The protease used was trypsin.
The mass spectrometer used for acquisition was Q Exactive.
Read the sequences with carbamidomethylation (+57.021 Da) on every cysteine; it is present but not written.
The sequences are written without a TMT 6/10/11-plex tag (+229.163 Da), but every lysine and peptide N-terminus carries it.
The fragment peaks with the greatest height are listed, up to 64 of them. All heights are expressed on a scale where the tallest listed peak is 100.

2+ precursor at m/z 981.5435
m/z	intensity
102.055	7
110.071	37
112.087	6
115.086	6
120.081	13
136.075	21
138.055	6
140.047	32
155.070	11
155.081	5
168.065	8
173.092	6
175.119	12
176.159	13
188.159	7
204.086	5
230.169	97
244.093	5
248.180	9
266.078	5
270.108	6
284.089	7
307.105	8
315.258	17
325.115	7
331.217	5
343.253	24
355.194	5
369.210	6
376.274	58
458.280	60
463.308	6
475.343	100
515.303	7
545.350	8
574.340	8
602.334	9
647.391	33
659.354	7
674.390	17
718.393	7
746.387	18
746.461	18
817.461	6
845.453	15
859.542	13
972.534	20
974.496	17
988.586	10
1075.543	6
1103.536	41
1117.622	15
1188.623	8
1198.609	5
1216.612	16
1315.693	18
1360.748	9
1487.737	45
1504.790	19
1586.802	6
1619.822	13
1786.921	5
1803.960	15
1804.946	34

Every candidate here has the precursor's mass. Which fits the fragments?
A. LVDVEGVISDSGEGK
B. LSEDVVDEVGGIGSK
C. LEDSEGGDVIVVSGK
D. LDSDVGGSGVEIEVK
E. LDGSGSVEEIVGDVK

Answer: E, LDGSGSVEEIVGDVK. Matched b and y ions by option: 4 for A, 5 for B, 4 for C, 9 for D and 23 for E.

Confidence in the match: 99%
Fragment annotation:
102.055  immonium E
230.169  cleaved tag
315.258  a1
343.253  b1
376.274  y1
458.280  b2
475.343  y2
515.303  b3
574.340  a4
602.334  b4
647.391  y4
659.354  b5
718.393  a6
746.387  b6
746.461  y5
817.461  a7
845.453  b7
859.542  y6
972.534  precursor-H2O^2
974.496  b8
988.586  y7
1075.543  a9
1103.536  b9
1117.622  y8
1188.623  a10
1198.609  b10-H2O
1216.612  b10
1315.693  b11
1360.748  y11
1487.737  b13
1504.790  y13
1586.802  b14
1619.822  y14